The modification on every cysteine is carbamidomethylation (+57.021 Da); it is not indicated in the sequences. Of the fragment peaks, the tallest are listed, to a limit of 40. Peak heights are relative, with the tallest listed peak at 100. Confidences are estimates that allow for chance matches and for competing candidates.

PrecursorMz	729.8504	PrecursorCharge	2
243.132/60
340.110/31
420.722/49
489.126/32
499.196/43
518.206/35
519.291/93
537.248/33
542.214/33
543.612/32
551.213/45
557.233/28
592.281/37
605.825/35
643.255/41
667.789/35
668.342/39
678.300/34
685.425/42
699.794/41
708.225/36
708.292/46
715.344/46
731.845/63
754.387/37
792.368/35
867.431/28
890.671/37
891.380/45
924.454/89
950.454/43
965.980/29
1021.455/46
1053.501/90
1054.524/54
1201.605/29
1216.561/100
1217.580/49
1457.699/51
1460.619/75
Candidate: LEYEGNSFVSWK
Probability correct: 90%
Mass error: +2.4 ppm
Matched intensity: 27%
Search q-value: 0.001
Residues the ladder does not order: L1-E2, N6-F8, V9-K12
Matched peaks:
b2	243.132
y4	519.291
y7	867.431
y8	924.454
b9-H2O	1021.455
y9	1053.501
y10	1216.561

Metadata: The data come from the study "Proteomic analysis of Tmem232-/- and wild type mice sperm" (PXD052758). The specimen is from Mus musculus. Experimental condition: material: sperm from caudal epididymis; time: 8 weeks old; multiplexed genotypes: Tmem232 knockout and wild type. enzyme=trypsin. The peptides were measured on timsTOF Pro. Fragment m/z values are singly charged equivalents where a charge could be assigned, and as recorded otherwise.